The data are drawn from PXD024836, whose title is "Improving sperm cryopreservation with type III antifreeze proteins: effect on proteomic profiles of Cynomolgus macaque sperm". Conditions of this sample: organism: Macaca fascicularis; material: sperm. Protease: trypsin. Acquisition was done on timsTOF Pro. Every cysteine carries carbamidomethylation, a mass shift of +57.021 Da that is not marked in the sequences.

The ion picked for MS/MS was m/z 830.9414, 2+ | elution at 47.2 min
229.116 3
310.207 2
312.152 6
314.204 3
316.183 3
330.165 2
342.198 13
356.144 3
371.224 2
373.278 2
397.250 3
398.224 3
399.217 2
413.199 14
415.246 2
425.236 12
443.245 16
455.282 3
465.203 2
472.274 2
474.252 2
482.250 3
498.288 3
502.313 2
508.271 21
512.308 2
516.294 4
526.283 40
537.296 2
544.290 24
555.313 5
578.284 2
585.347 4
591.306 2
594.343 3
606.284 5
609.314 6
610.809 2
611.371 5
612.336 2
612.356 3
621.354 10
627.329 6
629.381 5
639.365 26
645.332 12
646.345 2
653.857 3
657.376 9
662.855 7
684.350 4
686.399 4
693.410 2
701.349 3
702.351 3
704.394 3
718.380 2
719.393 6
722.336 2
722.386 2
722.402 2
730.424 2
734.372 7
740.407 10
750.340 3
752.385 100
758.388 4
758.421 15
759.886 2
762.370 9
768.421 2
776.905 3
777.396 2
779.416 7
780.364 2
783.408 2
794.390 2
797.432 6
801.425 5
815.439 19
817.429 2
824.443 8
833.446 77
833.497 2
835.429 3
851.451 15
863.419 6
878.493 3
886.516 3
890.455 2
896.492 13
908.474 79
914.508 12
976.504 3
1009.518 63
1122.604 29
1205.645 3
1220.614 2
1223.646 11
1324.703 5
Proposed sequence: IDLVHDTVEHELIK, speculative, 35%
Observed mass: 1659.868 Da
Matched peaks:
373.28: y3 +LIK
502.31: y4 +E
639.37: y5 +H
768.42: y6 +E
1220.61: y10
610.81: y10 2+
229.12: b2 +ID
342.20: b3 +L
794.39: b7
701.35: b12 2+
621.35: y5-H2O
425.24: y7-H2O 2+
314.20: a3